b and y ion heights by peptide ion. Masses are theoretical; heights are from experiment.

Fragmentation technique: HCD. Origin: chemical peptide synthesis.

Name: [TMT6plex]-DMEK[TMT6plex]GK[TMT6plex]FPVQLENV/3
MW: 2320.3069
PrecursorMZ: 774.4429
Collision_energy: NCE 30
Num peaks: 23
118.086 7 y1
232.129 48 y2
345.197 38 b1
361.172 10 y3
474.256 7 y4
476.238 3 b2
481.773 17 b4^2
602.314 3 y5
605.280 17 b3
688.912 48 b6^2
762.447 100 b7^2
798.436 17 y7
810.973 14 b8^2
859.024 10 y11^2
860.507 62 b9^2
923.546 3 y12^2
924.536 83 b10^2
945.504 3 y8
962.538 3 b4
981.078 45 b11^2
989.066 17 y13^2
1045.600 55 b12^2
1102.621 10 b13^2

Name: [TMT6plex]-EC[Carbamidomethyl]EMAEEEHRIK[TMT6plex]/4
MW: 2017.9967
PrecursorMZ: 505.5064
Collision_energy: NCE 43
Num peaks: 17
261.511 3 y4^3
323.234 7 y3^2
359.213 49 b1
376.276 36 y1
391.764 49 y4^2
456.285 20 y5^2
489.360 27 y2
519.243 73 b2
520.806 36 y6^2
585.327 44 y7^2
620.846 69 y8^2
645.461 1 y3
648.286 100 b3
686.366 10 y9^2
779.327 14 b4
782.520 1 y4
850.364 3 b5

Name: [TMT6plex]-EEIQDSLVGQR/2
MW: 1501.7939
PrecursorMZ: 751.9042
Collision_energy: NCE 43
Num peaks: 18
175.119 76 y1
303.178 8 y2
359.213 59 b1
360.199 23 y3
459.267 12 y4
488.255 100 b2
572.352 9 y5
601.339 48 b3
659.383 95 y6
729.398 20 b4
774.410 7 y7
844.425 61 b5
902.469 8 y8
931.457 41 b6
1015.553 12 y9
1044.541 10 b7
1143.609 2 b8
1144.596 9 y10

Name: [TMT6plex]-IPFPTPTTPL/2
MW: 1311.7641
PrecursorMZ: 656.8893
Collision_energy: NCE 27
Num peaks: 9
229.155 100 y2
330.202 9 y3
343.254 12 b1
528.303 13 y5
587.375 12 b3
629.350 17 y6
785.476 44 b5
983.576 10 b7
1084.624 49 b8

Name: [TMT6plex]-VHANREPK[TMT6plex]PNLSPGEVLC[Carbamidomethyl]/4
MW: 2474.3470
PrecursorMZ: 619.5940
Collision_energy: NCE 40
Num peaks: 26
179.048 100 y1
292.133 18 y2
329.239 11 b1
345.196 1 b7^3
404.243 3 b5^2
464.282 3 b8^3
466.298 3 b2
468.764 4 b6^2
534.647 7 b10^3
537.335 3 b3
572.342 9 b11^3
601.353 22 b12^3
633.704 3 b13^3
651.378 1 b4
652.711 25 b14^3
695.725 75 b15^3
695.920 6 b8^2
728.748 5 b16^3
770.424 12 y12^2
801.467 10 b10^2
807.479 2 b5
858.009 8 b11^2
901.526 16 b12^2
936.521 3 b6
978.563 9 b14^2
1043.084 20 b15^2